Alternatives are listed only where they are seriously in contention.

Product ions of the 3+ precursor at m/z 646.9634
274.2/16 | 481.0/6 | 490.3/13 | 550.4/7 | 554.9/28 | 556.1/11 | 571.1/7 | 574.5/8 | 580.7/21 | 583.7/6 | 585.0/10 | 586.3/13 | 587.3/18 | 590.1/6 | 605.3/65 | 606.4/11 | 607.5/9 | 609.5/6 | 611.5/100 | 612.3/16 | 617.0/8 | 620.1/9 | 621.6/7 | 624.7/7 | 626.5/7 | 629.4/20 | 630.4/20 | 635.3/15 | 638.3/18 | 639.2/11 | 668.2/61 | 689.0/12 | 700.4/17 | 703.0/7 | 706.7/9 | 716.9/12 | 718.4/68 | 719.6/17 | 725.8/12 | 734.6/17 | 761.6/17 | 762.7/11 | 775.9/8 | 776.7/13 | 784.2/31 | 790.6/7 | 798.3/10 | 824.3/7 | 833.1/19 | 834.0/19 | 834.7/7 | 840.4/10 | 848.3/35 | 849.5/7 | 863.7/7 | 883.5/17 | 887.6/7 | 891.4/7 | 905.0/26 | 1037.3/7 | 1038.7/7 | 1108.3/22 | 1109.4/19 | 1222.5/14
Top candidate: YYYEAAEM[Oxidation]ALIDTDVR
Certainty: 0.90
PTMs: oxidation on M8 | Formula: C86H127N19O30S | Theoretical neutral mass: 1937.8717 Da | Error: -1.7 ppm | Matched intensity: 43% | Backbone bonds with an ion: 7 of 15 | Precursor neutral mass: 1937.868 Da
Fragment matches:
274.2/16 "y2" | 481.0/6 "unknown" | 490.3/13 "y4 or b3" | 550.4/7 "unknown" | 554.9/28 "b9^2+" | 556.1/11 "unknown" | 571.1/7 "unknown" | 574.5/8 "unknown" | 580.7/21 "unknown" | 583.7/6 "unknown" | 585.0/10 "unknown" | 586.3/13 "unknown" | 587.3/18 "y5-H2O" | 590.1/6 "y10^2+" | 605.3/65 "y5" | 606.4/11 "y5 isotope" | 607.5/9 "unknown" | 609.5/6 "unknown" | 611.5/100 "b10^2+" | 612.3/16 "unknown" | 617.0/8 "unknown" | 620.1/9 "unknown" | 621.6/7 "unknown" | 624.7/7 "unknown" | 626.5/7 "unknown" | 629.4/20 "unknown" | 630.4/20 "unknown" | 635.3/15 "unknown" | 638.3/18 "unknown" | 639.2/11 "unknown" | 668.2/61 "b11^2+" | 689.0/12 "unknown" | 700.4/17 "y6-H2O" | 703.0/7 "unknown" | 706.7/9 "unknown" | 716.9/12 "unknown" | 718.4/68 "y6" | 719.6/17 "y6 isotope" | 725.8/12 "b12^2+ or y13^2+" | 734.6/17 "unknown" | 761.6/17 "unknown" | 762.7/11 "unknown" | 775.9/8 "b13^2+" | 776.7/13 "unknown" | 784.2/31 "unknown" | 790.6/7 "unknown" | 798.3/10 "unknown" | 824.3/7 "b14-H2O^2+" | 833.1/19 "unknown" | 834.0/19 "unknown" | 834.7/7 "unknown" | 840.4/10 "unknown" | 848.3/35 "unknown" | 849.5/7 "unknown" | 863.7/7 "unknown" | 883.5/17 "unknown" | 887.6/7 "unknown" | 891.4/7 "unknown" | 905.0/26 "unknown" | 1037.3/7 "b8" | 1038.7/7 "unknown" | 1108.3/22 "unknown" | 1109.4/19 "unknown" | 1222.5/14 "unknown"

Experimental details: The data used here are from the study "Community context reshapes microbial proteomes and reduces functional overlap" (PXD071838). Protein digestion was performed with trypsin. The method of fragmentation was CID. Fragment tolerance: 0.5 m/z.